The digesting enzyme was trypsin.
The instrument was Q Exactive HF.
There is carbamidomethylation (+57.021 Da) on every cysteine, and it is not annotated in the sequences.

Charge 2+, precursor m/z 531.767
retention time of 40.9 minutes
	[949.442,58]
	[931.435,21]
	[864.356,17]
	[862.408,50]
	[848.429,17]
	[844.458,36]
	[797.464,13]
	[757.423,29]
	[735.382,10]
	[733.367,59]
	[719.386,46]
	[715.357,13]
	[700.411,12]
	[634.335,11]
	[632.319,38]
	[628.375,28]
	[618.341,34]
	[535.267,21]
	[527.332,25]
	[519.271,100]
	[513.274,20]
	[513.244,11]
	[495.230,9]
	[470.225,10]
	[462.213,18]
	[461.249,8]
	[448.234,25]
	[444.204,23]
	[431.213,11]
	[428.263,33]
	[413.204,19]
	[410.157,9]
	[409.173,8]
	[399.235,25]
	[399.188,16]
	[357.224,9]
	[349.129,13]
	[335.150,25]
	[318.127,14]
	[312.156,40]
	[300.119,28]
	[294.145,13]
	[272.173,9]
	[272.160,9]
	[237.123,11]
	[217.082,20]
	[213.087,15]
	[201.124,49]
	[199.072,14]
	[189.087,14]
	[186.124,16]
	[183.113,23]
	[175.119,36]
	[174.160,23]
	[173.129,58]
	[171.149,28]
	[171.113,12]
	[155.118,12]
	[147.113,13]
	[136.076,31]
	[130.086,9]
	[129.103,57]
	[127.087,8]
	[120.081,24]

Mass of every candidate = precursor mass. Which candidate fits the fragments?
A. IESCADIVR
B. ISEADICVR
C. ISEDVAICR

Answer: C (ISEDVAICR). Matched b and y ions: 3 for A, 5 for B and 9 for C.

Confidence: near certain
Annotation:
- 519.271: y4
- 733.367: y6
- 173.129: a2
- 949.442: y8
- 862.408: y7
- 201.124: b2
- 312.156: b3-H2O
- 175.119: y1
- 618.341: y5
- 335.150: y2
- 448.234: y3
- 183.113: b2-H2O
- 931.435: y8-H2O
- 217.082: SE internal
- 199.072: SE-H2O internal
- 318.127: y2-NH3
- 189.087: SE-CO internal
- 715.357: y6-H2O
- 171.113: VA internal